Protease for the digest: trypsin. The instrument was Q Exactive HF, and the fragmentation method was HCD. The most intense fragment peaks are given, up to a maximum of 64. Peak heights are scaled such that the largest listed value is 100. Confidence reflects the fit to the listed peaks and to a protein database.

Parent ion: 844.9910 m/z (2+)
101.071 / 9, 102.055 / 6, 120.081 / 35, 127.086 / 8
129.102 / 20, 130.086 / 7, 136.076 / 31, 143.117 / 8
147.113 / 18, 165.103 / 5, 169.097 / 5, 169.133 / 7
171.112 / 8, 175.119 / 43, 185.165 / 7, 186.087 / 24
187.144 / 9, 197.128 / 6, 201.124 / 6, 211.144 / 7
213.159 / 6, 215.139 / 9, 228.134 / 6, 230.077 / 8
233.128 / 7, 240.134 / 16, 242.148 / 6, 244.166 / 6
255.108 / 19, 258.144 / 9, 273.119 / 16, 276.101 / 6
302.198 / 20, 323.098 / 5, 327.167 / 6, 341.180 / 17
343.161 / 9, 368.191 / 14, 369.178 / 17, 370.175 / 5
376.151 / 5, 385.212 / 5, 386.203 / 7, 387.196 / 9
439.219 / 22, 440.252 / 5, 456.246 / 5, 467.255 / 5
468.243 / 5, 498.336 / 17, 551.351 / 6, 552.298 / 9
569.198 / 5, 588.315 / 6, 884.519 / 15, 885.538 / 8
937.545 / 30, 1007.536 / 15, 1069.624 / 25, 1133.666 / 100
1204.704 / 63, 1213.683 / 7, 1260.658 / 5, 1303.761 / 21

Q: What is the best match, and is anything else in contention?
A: QGSLVAPVPLIQVPDR
Match confidence: 99%

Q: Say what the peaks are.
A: y1 at 175.119 | y3 at 387.196 | y8 at 937.545 | y10 at 1133.666 | y11 at 1204.704 | y12 at 1303.761 | b2 at 186.087 | b3 at 273.119 | b4 at 386.203 | y3-NH3 at 370.175 | b3-H2O at 255.108 | b4-H2O at 368.191 | b4-NH3 at 369.178 | b5-NH3 at 468.243 | a1 at 101.071 | VA-CO internal at 143.117 | AP internal at 169.097 | PV-CO internal at 169.133 | VA internal at 171.112 | LV-CO internal at 185.165 | PV internal at 197.128 | SL internal at 201.124 | PL internal at 211.144 | LV internal at 213.159 | QV internal at 228.134 | GSL-H2O internal at 240.134 | IQ internal at 242.148 | GSL internal at 258.144 | PLIQV internal at 551.351

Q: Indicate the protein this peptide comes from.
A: SET domain-containing protein (PHATRDRAFT_42590, B7FNU8), residues 331 to 346.